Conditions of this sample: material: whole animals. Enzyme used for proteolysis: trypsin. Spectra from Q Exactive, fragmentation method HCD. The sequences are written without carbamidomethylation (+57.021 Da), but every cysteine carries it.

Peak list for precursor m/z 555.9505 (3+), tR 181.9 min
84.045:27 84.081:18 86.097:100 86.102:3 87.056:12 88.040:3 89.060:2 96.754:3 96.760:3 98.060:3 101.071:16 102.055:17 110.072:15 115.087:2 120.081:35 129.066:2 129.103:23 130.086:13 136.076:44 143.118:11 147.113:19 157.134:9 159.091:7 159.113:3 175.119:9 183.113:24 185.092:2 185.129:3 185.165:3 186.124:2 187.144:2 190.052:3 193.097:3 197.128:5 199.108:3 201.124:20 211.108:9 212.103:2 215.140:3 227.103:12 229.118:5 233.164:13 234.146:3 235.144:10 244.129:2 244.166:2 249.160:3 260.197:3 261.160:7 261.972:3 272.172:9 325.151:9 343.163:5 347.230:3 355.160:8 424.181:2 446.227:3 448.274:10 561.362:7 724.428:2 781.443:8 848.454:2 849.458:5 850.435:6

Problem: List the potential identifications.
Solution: EVNPEQSTGYLTSLK (prob. 0.99)

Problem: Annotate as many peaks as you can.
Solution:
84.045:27[immonium E-H2O] 84.081:18[immonium K-NH3] 86.097:100[immonium L/I] 86.102:3[unassigned] 87.056:12[immonium N] 88.040:3[unassigned] 89.060:2[unassigned] 96.754:3[unassigned] 96.760:3[unassigned] 98.060:3[unassigned] 101.071:16[immonium Q] 102.055:17[a1] 110.072:15[unassigned] 115.087:2[unassigned] 120.081:35[unassigned] 129.066:2[unassigned] 129.103:23[y1-H2O] 130.086:13[y1-NH3] 136.076:44[immonium Y] 143.118:11[unassigned] 147.113:19[y1] 157.134:9[unassigned] 159.091:7[unassigned] 159.113:3[unassigned] 175.119:9[unassigned] 183.113:24[unassigned] 185.092:2[unassigned] 185.129:3[unassigned] 185.165:3[unassigned] 186.124:2[unassigned] 187.144:2[int LT-CO] 190.052:3[unassigned] 193.097:3[unassigned] 197.128:5[int LT-H2O] 199.108:3[int PE-CO] 201.124:20[a2] 211.108:9[b2-H2O] 212.103:2[int NP] 215.140:3[int LT] 227.103:12[int PE] 229.118:5[b2] 233.164:13[unassigned] 234.146:3[unassigned] 235.144:10[unassigned] 244.129:2[unassigned] 244.166:2[unassigned] 249.160:3[unassigned] 260.197:3[y2] 261.160:7[unassigned] 261.972:3[unassigned] 272.172:9[unassigned] 325.151:9[b3-H2O] 343.163:5[b3] 347.230:3[y3] 355.160:8[int PEQ] 424.181:2[unassigned] 446.227:3[unassigned] 448.274:10[y4] 561.362:7[y5] 724.428:2[y6] 781.443:8[y7] 848.454:2[unassigned] 849.458:5[unassigned] 850.435:6[unassigned]

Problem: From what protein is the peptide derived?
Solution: Ras-GAP domain-containing protein (TRIADDRAFT_37304, B3RR54, Trichoplax adhaerens), residues 625 to 639.

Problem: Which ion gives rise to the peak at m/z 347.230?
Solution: mz=347.230; ion=y3; description=the last 3 residues (SLK), charge 1+